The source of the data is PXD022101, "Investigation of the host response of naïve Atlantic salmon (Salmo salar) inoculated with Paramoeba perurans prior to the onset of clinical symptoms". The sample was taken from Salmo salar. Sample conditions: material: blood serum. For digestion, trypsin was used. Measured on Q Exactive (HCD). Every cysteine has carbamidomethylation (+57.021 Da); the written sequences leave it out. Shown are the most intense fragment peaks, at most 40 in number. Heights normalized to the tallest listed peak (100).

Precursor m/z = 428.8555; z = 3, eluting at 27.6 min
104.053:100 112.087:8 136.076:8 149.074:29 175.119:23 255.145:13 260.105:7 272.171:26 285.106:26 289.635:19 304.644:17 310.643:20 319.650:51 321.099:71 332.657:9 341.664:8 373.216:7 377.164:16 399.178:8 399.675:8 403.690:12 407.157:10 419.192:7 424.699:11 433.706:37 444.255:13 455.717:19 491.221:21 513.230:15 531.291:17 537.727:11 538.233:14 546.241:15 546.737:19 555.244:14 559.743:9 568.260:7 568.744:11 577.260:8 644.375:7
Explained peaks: y1 +R = 175.119 | y2 +P = 272.171 | y3 +T = 373.216 | y4 +A = 444.255 | y5 +S = 531.291 | y6 +L = 644.375 | y7++ +D[Cation:Ca] = 399.178 | y8++ +I = 455.717 | y9++ +D = 513.230 | y10++ +Q = 577.260 | b2 +MQ = 260.105 | y2-NH3 = 255.145 | y10-H2O++ = 568.260 | y10-NH3++ = 568.744 | M immonium = 104.053 | R-NH3 immonium = 112.087
Candidate: MQDIDLSATPR + a calcium ion in place of two protons (+37.947 Da) (site open)
Conf.: 0.90
Source protein: Hemopexin (hpxb, A0A1S3MVQ2); Residues: 369-379; Taxon: Salmo salar; Neutral mass: 1283.545 Da